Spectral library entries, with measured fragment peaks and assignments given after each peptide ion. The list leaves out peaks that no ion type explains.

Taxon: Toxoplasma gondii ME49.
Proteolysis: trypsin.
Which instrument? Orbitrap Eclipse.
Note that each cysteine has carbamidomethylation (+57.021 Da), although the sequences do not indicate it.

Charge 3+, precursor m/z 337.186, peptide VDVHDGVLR
696.378 | 19 (y6) / 559.320 | 72 (y5) / 542.294 | 4 (y5-NH3) / 541.309 | 3 (y5-H2O) / 444.293 | 62 (y4) / 409.183 | 7 (int. VHDG) / 398.228 | 3 (y7²⁺) / 352.162 | 7 (int. DVH) / 348.694 | 54 (y6²⁺) / 339.689 | 4 (y6-H2O²⁺)
310.115 | 3 (int. HDG) / 288.203 | 7 (y2) / 272.124 | 7 (int. DGV) / 271.177 | 13 (y2-NH3) / 253.094 | 18 (int. HD) / 237.135 | 6 (int. VH) / 187.108 | 33 (a2) / 175.119 | 31 (y1) / 158.092 | 7 (y1-NH3) / 112.087 | 4 (imm R-NH3)
110.071 | 100 (imm H) / 86.096 | 20 (imm L/I)
Assignment confidence: 99%

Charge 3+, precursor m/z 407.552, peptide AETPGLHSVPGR
919.511 | 11 (y9) / 822.459 | 34 (y8) / 765.439 | 7 (y7) / 652.354 | 57 (y6) / 515.295 | 100 (y5) / 510.783 | 11 (y10²⁺) / 460.260 | 71 (y9²⁺) / 451.256 | 17 (y9-H2O²⁺) / 428.262 | 21 (y4) / 411.734 | 22 (y8²⁺)
405.225 | 8 (int. PGLH) / 402.727 | 10 (y8-H2O²⁺) / 383.221 | 9 (y7²⁺) / 329.194 | 63 (y3) / 326.681 | 47 (y6²⁺) / 317.675 | 22 (y6-H2O²⁺) / 312.168 | 18 (y3-NH3) / 307.177 | 8 (y9³⁺) / 268.167 | 7 (int. PGL) / 256.130 | 13 (int. TPG)
225.098 | 9 (int. HS) / 201.087 | 50 (b2) / 199.108 | 8 (int. TP) / 175.119 | 29 (y1) / 173.092 | 74 (a2) / 171.112 | 9 (int. GL) / 155.081 | 44 (int. PG) / 110.071 | 39 (imm H) / 102.055 | 29 (imm E) / 86.096 | 19 (imm L/I)
Assignment confidence: 99%

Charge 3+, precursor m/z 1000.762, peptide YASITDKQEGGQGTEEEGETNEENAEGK
1564.634 | 18 (y14) / 1435.573 | 23 (y13) / 1306.542 | 53 (y12) / 1288.524 | 15 (y12-H2O) / 1274.550 | 15 (y24-H2O²⁺) / 1177.498 | 100 (y11) / 1160.472 | 14 (y11-NH3) / 1120.474 | 32 (y10) / 1093.511 | 13 (b10) / 1036.504 | 28 (b9)
991.437 | 75 (y9) / 974.406 | 19 (y9-NH3) / 907.453 | 20 (b8) / 890.388 | 44 (y8) / 776.344 | 31 (y7) / 647.303 | 34 (y6) / 518.259 | 47 (y5) / 404.215 | 20 (y4) / 333.177 | 26 (y3) / 322.141 | 53 (b3)
315.166 | 18 (y3-H2O) / 304.130 | 34 (b3-H2O) / 235.108 | 62 (b2) / 207.113 | 55 (a2) / 204.134 | 53 (y2) / 136.075 | 65 (imm Y) / 129.102 | 23 (y1-H2O)
Assignment confidence: 99%

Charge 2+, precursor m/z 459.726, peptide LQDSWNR
805.361 | 24 (y6) / 788.331 | 31 (y6-NH3) / 677.301 | 90 (y5) / 660.272 | 5 (y5-NH3) / 659.289 | 7 (y5-H2O) / 562.274 | 50 (y4) / 475.244 | 7 (y3) / 394.178 | 17 (y6-H2O²⁺) / 289.162 | 10 (y2) / 272.135 | 8 (y2-NH3)
244.093 | 4 (int. QD) / 242.150 | 8 (b2) / 225.123 | 12 (b2-NH3) / 175.119 | 25 (y1) / 159.092 | 7 (imm W) / 158.093 | 5 (y1-NH3) / 112.086 | 4 (imm R-NH3) / 101.071 | 5 (imm Q) / 86.096 | 100 (imm L/I) / 84.044 | 5 (imm Q-NH3)
Assignment confidence: 99%